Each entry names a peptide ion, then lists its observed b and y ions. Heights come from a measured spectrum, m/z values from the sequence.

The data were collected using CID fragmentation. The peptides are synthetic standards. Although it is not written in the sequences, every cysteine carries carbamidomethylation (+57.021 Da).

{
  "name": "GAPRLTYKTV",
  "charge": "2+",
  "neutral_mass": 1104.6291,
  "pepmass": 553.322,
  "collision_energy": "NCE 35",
  "ms2": [[988.557, 0.11, "b9"], [977.578, 1.61, "y8"], [887.510, 62.74, "b8"], [880.525, 0.44, "y7"], [759.415, 33.42, "b7"], [724.424, 1.04, "y6"], [611.340, 0.78, "y5"], [596.352, 10.89, "b6"], [524.811, 1.11, "y9 2+"], [510.292, 3.06, "y4"], [495.304, 100.00, "b5"], [494.782, 100.00, "b9 2+"], [489.293, 17.55, "y8 2+"], [444.259, 8.43, "b8 2+"], [440.766, 0.19, "y7 2+"], [382.220, 2.30, "b4"], [380.211, 9.17, "b7 2+"], [347.229, 4.37, "y3"], [306.174, 0.05, "y5 2+"], [298.679, 0.16, "b6 2+"], [248.156, 0.13, "b5 2+"], [226.119, 0.51, "b3"], [219.134, 14.62, "y2"]]
}

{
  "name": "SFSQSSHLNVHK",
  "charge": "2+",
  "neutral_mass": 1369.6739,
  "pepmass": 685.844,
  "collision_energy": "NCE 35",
  "ms2": [[1224.576, 25.93, "b11"], [1136.581, 17.60, "y10"], [1087.517, 89.11, "b10"], [1049.549, 7.02, "y9"], [988.448, 21.90, "b9"], [921.490, 51.32, "y8"], [874.405, 31.30, "b8"], [834.458, 32.81, "y7"], [761.321, 15.11, "b7"], [747.426, 30.91, "y6"], [642.328, 11.69, "y11 2+"], [624.262, 2.74, "b6"], [612.791, 82.62, "b11 2+"], [610.367, 27.71, "y5"], [568.794, 100.00, "y10 2+"], [544.262, 1.68, "b10 2+"], [537.230, 5.97, "b5"], [525.278, 9.19, "y9 2+"], [497.283, 28.39, "y4"], [494.728, 0.24, "b9 2+"], [461.249, 3.45, "y8 2+"], [450.198, 2.93, "b4"], [417.733, 0.18, "y7 2+"], [383.240, 7.51, "y3"], [381.164, 0.89, "b7 2+"], [374.217, 1.09, "y6 2+"], [322.140, 3.15, "b3"], [284.172, 13.95, "y2"], [235.108, 8.28, "b2"]]
}

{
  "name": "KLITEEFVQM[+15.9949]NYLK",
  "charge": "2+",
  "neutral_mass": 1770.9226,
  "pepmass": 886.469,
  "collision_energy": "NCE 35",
  "ms2": [[1643.835, 19.02, "y13"], [1625.824, 21.78, "b13"], [1530.751, 45.29, "y12"], [1512.740, 24.95, "b12"], [1417.667, 93.65, "y11"], [1349.677, 13.48, "b11"], [1316.619, 42.99, "y10"], [1235.634, 19.76, "b10"], [1187.577, 84.96, "y9"], [1088.599, 43.63, "b9"], [1058.534, 85.89, "y8"], [960.540, 100.00, "b8"], [911.466, 57.37, "y7"], [861.472, 49.56, "b7"], [822.421, 4.46, "y13 2+"], [813.416, 32.96, "b13 2+"], [812.397, 87.35, "y6"], [765.879, 2.61, "y12 2+"], [756.874, 38.18, "b12 2+"], [714.403, 42.58, "b6"], [709.337, 2.49, "y11 2+"], [684.339, 43.87, "y5"], [675.342, 3.64, "b11 2+"], [618.321, 4.35, "b10 2+"], [594.292, 1.37, "y9 2+"], [585.361, 34.94, "b5"], [537.303, 24.55, "y4"], [529.771, 0.36, "y8 2+"], [456.318, 12.60, "b4"], [456.236, 12.60, "y7 2+"], [431.239, 0.51, "b7 2+"], [423.260, 12.32, "y3"], [355.270, 19.54, "b3"], [260.197, 3.81, "y2"]]
}

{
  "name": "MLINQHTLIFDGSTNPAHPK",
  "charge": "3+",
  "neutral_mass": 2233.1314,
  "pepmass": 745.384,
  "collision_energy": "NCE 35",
  "ms2": [[1853.921, 0.65, "b17"], [1685.832, 0.46, "b15"], [1571.789, 0.27, "b14"], [1497.770, 0.54, "y14"], [1470.741, 1.45, "b13"], [1396.722, 0.56, "y13"], [1383.709, 1.59, "b12"], [1326.688, 6.67, "b11"], [1283.638, 1.33, "y12"], [1211.661, 6.34, "b10"], [1170.554, 11.89, "y11"], [1064.592, 22.29, "b9"], [1044.520, 2.13, "b19 2+"], [1023.485, 14.83, "y10"], [995.994, 100.00, "b18 2+"], [951.508, 14.23, "b8"], [927.464, 5.07, "b17 2+"], [908.458, 21.94, "y9"], [851.437, 6.22, "y8"], [843.419, 7.10, "b15 2+"], [838.424, 5.36, "b7"], [817.918, 15.95, "y15 2+"], [786.398, 1.15, "b14 2+"], [764.405, 12.95, "y7"], [749.388, 0.66, "y14 2+"], [737.376, 2.78, "b6"], [735.874, 2.39, "b13 2+"], [698.865, 2.84, "y13 2+"], [692.358, 3.83, "b12 2+"], [663.847, 38.92, "b11 2+"], [642.323, 6.46, "y12 2+"], [606.334, 4.44, "b10 2+"], [600.317, 2.72, "b5"], [585.781, 16.85, "y11 2+"], [549.314, 34.35, "y5"], [532.800, 6.62, "b9 2+"], [512.246, 4.68, "y10 2+"], [476.258, 7.65, "b8 2+"], [472.259, 1.53, "b4"], [454.733, 7.97, "y9 2+"], [452.262, 1.31, "y4"], [426.222, 1.48, "y8 2+"], [419.716, 2.33, "b7 2+"], [382.706, 2.21, "y7 2+"], [381.224, 5.26, "y3"], [369.192, 0.20, "b6 2+"], [358.216, 2.70, "b3"], [332.182, 0.70, "y6 2+"], [275.161, 0.39, "y5 2+"], [245.132, 6.37, "b2"], [244.166, 10.30, "y2"]]
}

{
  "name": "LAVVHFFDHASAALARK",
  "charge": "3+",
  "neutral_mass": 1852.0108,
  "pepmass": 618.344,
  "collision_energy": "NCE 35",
  "ms2": [[1333.701, 0.11, "y12"], [1186.633, 0.20, "y11"], [1137.584, 0.29, "b10"], [1039.564, 0.61, "y10"], [929.488, 4.32, "b8"], [924.537, 1.97, "y9"], [870.471, 4.56, "y16 2+"], [853.960, 8.10, "b16 2+"], [834.952, 7.59, "y15 2+"], [814.461, 8.22, "b7"], [787.478, 6.63, "y8"], [785.418, 18.77, "y14 2+"], [740.391, 100.00, "b14 2+"], [735.884, 31.64, "y13 2+"], [716.441, 11.08, "y7"], [683.849, 7.37, "b13 2+"], [648.330, 1.36, "b12 2+"], [629.409, 3.67, "y6"], [612.812, 8.87, "b11 2+"], [593.820, 8.87, "y11 2+"], [569.296, 22.56, "b10 2+"], [558.372, 9.74, "y5"], [533.777, 10.80, "b9 2+"], [520.324, 12.14, "b5"], [520.286, 12.14, "y10 2+"], [487.335, 4.12, "y4"], [465.248, 0.85, "b8 2+"], [462.772, 8.79, "y9 2+"], [407.734, 0.79, "b7 2+"], [394.243, 1.55, "y8 2+"], [383.265, 2.03, "b4"], [374.251, 2.39, "y3"], [334.200, 0.98, "b6 2+"], [315.208, 1.48, "y6 2+"], [303.214, 0.80, "y2"], [284.197, 5.43, "b3"], [244.171, 0.75, "y4 2+"], [185.128, 2.46, "b2"]]
}

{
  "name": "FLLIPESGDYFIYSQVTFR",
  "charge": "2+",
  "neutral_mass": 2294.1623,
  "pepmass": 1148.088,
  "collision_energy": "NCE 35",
  "ms2": [[1973.990, 1.67, "b17"], [1921.933, 1.37, "y16"], [1872.942, 2.97, "b16"], [1808.849, 100.00, "y15"], [1773.873, 1.67, "b15"], [1711.796, 1.48, "y14"], [1645.815, 1.77, "b14"], [1582.754, 6.15, "y13"], [1558.783, 3.64, "b13"], [1495.722, 7.68, "y12"], [1438.700, 2.99, "y11"], [1395.719, 6.61, "b12"], [1323.673, 6.02, "y10"], [1282.635, 4.07, "b11"], [1160.610, 10.26, "y9"], [1135.567, 3.23, "b10"], [1074.554, 1.59, "y18 2+"], [1018.012, 3.44, "y17 2+"], [1013.541, 12.08, "y8"], [972.504, 1.51, "b9"], [961.470, 17.92, "y16 2+"], [904.928, 76.03, "y15 2+"], [900.457, 18.84, "y7"], [857.477, 1.07, "b8"], [856.402, 0.42, "y14 2+"], [800.455, 1.54, "b7"], [737.394, 10.19, "y6"], [713.423, 1.05, "b6"], [662.340, 0.57, "y10 2+"], [650.362, 2.00, "y5"], [584.381, 0.30, "b5"], [522.303, 2.96, "y4"], [487.328, 8.09, "b4"], [423.235, 3.20, "y3"], [374.244, 10.62, "b3"], [322.187, 0.39, "y2"]]
}

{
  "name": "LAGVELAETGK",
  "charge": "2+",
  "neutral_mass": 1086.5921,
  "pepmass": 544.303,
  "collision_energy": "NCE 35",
  "ms2": [[974.515, 10.16, "y10"], [941.494, 1.11, "b10"], [903.478, 86.43, "y9"], [884.472, 2.33, "b9"], [846.457, 7.50, "y8"], [783.425, 6.31, "b8"], [747.388, 100.00, "y7"], [654.382, 9.39, "b7"], [618.346, 28.00, "y6"], [583.345, 11.41, "b6"], [505.262, 25.37, "y5"], [487.761, 4.88, "y10 2+"], [470.261, 11.83, "b5"], [452.243, 6.16, "y9 2+"], [434.225, 15.61, "y4"], [374.198, 1.05, "y7 2+"], [341.218, 19.74, "b4"], [305.182, 8.75, "y3"], [253.134, 0.13, "y5 2+"], [242.150, 12.13, "b3"], [204.134, 1.85, "y2"], [185.128, 16.16, "b2"]]
}

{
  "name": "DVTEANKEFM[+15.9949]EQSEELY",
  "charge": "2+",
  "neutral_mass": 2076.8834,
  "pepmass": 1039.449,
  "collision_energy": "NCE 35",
  "ms2": [[1896.817, 0.08, "b16"], [1863.795, 0.04, "y15"], [1783.733, 3.89, "b15"], [1762.748, 0.29, "y14"], [1654.690, 9.15, "b14"], [1633.705, 1.73, "y13"], [1562.668, 2.55, "y12"], [1525.647, 7.22, "b13"], [1448.625, 2.38, "y11"], [1438.615, 28.15, "b12"], [1320.530, 4.68, "y10"], [1310.557, 14.54, "b11"], [1191.487, 5.90, "y9"], [1181.514, 19.43, "b10"], [1044.419, 0.22, "y8"], [1034.479, 0.05, "b9"], [981.935, 1.67, "y16 2+"], [948.912, 100.00, "b16 2+"], [932.401, 8.64, "y15 2+"], [897.384, 8.32, "y7"], [892.370, 79.05, "b15 2+"], [887.411, 12.13, "b8"], [881.877, 2.06, "y14 2+"], [827.849, 5.36, "b14 2+"], [817.356, 1.18, "y13 2+"], [781.838, 0.38, "y12 2+"], [768.341, 6.07, "y6"], [763.327, 3.76, "b13 2+"], [758.368, 5.47, "b7"], [719.811, 6.26, "b12 2+"], [655.782, 0.87, "b11 2+"], [640.282, 4.67, "y5"], [630.273, 3.51, "b6"], [591.261, 0.41, "b10 2+"], [553.250, 1.73, "y4"], [516.230, 2.88, "b5"], [445.193, 0.89, "b4"], [444.209, 0.23, "b8 2+"], [424.208, 1.95, "y3"], [316.150, 0.41, "b3"], [295.165, 0.39, "y2"]]
}

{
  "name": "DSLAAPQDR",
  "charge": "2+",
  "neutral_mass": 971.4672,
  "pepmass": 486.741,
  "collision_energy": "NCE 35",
  "ms2": [[798.363, 1.34, "b8"], [770.416, 4.64, "y7"], [683.336, 0.75, "b7"], [657.331, 49.71, "y6"], [586.294, 72.51, "y5"], [555.277, 0.61, "b6"], [515.257, 100.00, "y4"], [458.225, 65.28, "b5"], [429.227, 1.69, "y8 2+"], [418.204, 1.35, "y3"], [387.187, 47.24, "b4"], [385.711, 16.98, "y7 2+"], [329.169, 1.11, "y6 2+"], [316.150, 17.38, "b3"], [290.146, 1.92, "y2"], [258.132, 1.30, "y4 2+"], [203.066, 2.32, "b2"], [175.119, 1.43, "y1"]]
}

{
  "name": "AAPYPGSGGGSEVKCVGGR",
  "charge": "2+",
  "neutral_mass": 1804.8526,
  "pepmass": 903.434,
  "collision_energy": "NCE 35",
  "ms2": [[1663.786, 0.65, "y17"], [1631.748, 0.32, "b18"], [1574.727, 0.06, "b17"], [1566.733, 1.44, "y16"], [1517.705, 1.38, "b16"], [1403.670, 23.57, "y15"], [1306.617, 2.37, "y14"], [1258.606, 1.40, "b14"], [1249.595, 2.46, "y13"], [1162.563, 5.20, "y12"], [1130.511, 1.16, "b13"], [1105.542, 2.63, "y11"], [1048.520, 2.32, "y10"], [1031.443, 1.73, "b12"], [991.499, 1.51, "y9"], [904.467, 0.09, "y8"], [867.915, 4.49, "y18 2+"], [832.396, 100.00, "y17 2+"], [816.378, 0.74, "b18 2+"], [815.368, 0.67, "b10"], [783.870, 3.51, "y16 2+"], [775.424, 5.33, "y7"], [759.356, 1.43, "b16 2+"], [758.347, 0.56, "b9"], [709.822, 0.18, "b15 2+"], [702.338, 96.44, "y15 2+"], [701.325, 0.74, "b8"], [676.356, 5.25, "y6"], [653.812, 1.27, "y14 2+"], [644.304, 1.62, "b7"], [625.301, 1.82, "y13 2+"], [581.785, 0.64, "y12 2+"], [557.272, 0.58, "b6"], [553.275, 0.15, "y11 2+"], [548.261, 5.09, "y5"], [524.764, 0.27, "y10 2+"], [500.250, 0.60, "b5"], [496.253, 0.07, "y9 2+"], [403.198, 1.18, "b4"], [388.230, 1.21, "y4"], [289.162, 1.33, "y3"]]
}